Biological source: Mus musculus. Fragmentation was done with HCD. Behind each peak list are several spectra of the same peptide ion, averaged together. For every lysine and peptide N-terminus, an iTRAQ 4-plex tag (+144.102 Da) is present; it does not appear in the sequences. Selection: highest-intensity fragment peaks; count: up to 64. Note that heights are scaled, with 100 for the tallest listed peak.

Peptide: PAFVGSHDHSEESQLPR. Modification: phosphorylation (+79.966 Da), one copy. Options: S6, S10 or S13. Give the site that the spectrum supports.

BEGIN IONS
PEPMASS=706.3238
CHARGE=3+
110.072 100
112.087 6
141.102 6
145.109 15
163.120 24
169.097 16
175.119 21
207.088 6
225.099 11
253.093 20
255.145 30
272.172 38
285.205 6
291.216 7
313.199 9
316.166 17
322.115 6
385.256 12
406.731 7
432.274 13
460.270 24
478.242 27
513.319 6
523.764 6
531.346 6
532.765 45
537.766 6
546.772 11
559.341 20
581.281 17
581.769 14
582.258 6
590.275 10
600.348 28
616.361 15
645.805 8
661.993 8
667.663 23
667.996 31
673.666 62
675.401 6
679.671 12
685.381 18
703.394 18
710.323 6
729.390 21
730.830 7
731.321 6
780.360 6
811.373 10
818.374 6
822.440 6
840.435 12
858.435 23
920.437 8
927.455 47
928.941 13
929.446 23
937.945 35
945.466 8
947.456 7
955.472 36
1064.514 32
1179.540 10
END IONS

What is seen for y5+ at 600.348, y6+ at 729.390 and y7+ at 858.435 fits S10 and does not fit S13. S10 accounts for b8++ at 478.242, b6+ at 703.394 and b8+ at 955.472, which S6 cannot do. The modification is on S10: PAFVGSHDHS(ph)EESQLPR.

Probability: 0.99
Peak annotations: 175.119 y1+ | 272.172 y2+ | 385.256 y3+ | 513.319 y4+ | 600.348 y5+ | 729.390 y6+ | 858.435 y7+ | 313.199 b2+ | 460.270 b3+ | 559.341 b4+ | 616.361 b5+ | 703.394 b6+ | 955.472 b8+ | 478.242 b8++ | 546.772 b9++ | 255.145 y2-NH3+ | 927.455 y8-H3PO4+ | 1064.514 y9-H3PO4+ | 532.765 y9-H3PO4++ | 1179.540 y10-H3PO4+ | 590.275 y10-H3PO4++ | 730.830 y13-H3PO4++ | 780.360 y14-H3PO4++ | 685.381 b6-H2O+ | 822.440 b7-H2O+ | 537.766 b9-H2O++ | 581.281 b10-H3PO4++ | 645.805 b11-H3PO4++ | 710.323 b12-H3PO4++ | 285.205 a2+ | 432.274 a3+ | 531.346 a4+ | 675.401 a6+ | 673.666 precursor-H3PO4+++ | 207.088 int. SH-H2O | 225.099 int. SH | 253.093 int. HD | 110.072 imm. H | 112.087 imm. R-NH3 | 145.109 tag ion | 731.321 y13-H3PO4++ M+1